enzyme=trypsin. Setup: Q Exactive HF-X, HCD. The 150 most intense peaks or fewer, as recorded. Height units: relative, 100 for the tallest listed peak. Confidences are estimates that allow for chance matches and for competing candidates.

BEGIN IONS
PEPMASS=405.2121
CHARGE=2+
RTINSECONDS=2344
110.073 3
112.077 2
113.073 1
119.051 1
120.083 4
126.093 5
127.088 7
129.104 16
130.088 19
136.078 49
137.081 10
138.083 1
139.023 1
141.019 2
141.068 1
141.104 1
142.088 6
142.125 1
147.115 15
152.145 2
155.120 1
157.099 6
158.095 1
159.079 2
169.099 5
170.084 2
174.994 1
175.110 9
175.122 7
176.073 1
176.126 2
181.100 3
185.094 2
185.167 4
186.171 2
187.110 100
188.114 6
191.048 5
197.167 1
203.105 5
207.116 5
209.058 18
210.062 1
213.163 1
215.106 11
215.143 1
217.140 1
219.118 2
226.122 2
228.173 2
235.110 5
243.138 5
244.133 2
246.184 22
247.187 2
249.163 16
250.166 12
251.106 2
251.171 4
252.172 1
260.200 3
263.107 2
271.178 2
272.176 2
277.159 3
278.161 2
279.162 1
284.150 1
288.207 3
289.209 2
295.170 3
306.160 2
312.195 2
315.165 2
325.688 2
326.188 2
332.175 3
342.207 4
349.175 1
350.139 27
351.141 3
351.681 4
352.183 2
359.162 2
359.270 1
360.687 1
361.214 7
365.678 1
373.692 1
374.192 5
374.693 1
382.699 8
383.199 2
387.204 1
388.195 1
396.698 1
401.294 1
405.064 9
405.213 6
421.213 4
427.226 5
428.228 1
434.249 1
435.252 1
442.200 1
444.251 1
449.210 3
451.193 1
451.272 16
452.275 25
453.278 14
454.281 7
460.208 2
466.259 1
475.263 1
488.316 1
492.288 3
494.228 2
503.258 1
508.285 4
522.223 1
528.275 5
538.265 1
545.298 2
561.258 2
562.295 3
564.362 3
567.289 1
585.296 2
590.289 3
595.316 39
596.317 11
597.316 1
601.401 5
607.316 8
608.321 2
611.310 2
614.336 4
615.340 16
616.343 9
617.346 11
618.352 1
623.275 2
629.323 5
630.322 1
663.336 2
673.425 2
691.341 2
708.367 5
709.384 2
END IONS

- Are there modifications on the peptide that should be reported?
  No.

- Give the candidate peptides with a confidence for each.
  DVSFDVK (confidence 95%)

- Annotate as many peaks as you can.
  * 187.110 = a(2)
* 595.316 = y(5)
* 350.139 = internal SFD
* 246.184 = y(2)
* 130.088 = y(1)-NH3
* 129.104 = y(1)-H2O
* 147.115 = y(1)
* 596.317 = y(5) isotope
* 215.106 = b(2)
* 361.214 = y(3)
* 405.213 = parent^2
* 188.114 = a(2) isotope
* 120.083 = imm(F)
* 508.285 = y(4)
* 421.213 = a(4)
* 351.141 = internal SFD isotope
* 449.210 = b(4)
* 228.173 = y(2)-H2O
* 247.187 = y(2) isotope
* 396.698 = parent-NH3^2
* 597.316 = y(5) 2nd isotope